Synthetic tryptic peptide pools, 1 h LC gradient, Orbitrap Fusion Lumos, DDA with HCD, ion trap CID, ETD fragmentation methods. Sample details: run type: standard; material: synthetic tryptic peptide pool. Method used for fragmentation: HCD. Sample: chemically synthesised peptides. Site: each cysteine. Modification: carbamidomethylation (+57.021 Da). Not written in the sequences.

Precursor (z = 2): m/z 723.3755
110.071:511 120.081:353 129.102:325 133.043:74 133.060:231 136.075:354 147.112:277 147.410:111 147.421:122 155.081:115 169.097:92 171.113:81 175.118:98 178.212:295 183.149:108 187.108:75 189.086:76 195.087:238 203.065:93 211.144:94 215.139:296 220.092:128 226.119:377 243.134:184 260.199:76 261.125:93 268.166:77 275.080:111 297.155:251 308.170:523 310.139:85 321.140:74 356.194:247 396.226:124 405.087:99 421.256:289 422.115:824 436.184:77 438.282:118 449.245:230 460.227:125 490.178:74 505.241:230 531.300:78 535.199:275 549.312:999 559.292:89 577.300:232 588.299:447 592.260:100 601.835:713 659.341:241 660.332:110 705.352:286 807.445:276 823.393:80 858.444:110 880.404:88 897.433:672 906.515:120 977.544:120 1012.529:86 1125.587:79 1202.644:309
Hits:
  GHLLQPPDPGLTSN | confident, 99%
Molecular formula: C63H100N18O21; Theoretical neutral mass: 1444.7310 Da; Share of listed intensity explained: 36%; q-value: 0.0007; Neutral mass: 1444.736 Da
Fragment matches: 549.312 b(5); 897.433 y(9); 308.170 b(3); 110.071 immonium H; 588.299 y(6); 421.256 b(4); 195.087 b(2); 577.300 int. PPDPGL; 133.060 y(1); 220.092 y(2); 858.444 b(8); 203.065 y(2)-17; 880.404 y(9)-17; 1012.529 b(10); 310.139 int. PPD; 1125.587 b(11); 531.300 b(5)-18; 268.166 int. PGL; 321.140 y(3)